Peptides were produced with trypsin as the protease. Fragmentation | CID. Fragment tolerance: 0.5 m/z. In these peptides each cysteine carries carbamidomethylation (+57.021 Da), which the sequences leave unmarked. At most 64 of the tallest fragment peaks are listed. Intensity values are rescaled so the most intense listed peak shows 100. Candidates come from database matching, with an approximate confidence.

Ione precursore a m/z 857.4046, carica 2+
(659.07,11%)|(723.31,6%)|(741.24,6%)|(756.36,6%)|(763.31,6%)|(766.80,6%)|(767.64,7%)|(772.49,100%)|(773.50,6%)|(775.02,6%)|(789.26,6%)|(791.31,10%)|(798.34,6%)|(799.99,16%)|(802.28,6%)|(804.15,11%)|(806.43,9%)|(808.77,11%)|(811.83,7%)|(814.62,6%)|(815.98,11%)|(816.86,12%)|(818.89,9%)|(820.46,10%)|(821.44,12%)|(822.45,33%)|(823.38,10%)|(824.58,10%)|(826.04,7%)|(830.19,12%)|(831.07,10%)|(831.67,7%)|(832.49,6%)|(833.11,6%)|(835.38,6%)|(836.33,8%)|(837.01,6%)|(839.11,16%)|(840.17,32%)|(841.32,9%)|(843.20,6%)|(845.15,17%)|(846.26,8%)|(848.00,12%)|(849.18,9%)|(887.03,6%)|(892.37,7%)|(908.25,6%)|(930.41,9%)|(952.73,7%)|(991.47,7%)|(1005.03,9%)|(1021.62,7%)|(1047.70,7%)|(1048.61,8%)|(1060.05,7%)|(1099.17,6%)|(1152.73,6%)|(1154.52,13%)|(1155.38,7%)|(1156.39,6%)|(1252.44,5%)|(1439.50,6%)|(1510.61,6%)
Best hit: GLPYEYVEEDLMAGK (confidence 99%)
Formula: C77H116N16O26S | Calculated monoisotopic mass: 1712.7967 Da | Mass error: -1.2 ppm | Intensity explained: 29% | Bonds covered: 6 of 14 | Measured neutral mass: 1712.795 Da
Fragment matches:
b6: 723.31
y13^2: 772.49
b7: 822.45
b7 13C: 823.38
y8: 892.37
y9: 991.47
y10: 1154.52
y10 13C: 1155.38
b12: 1439.50
b13: 1510.61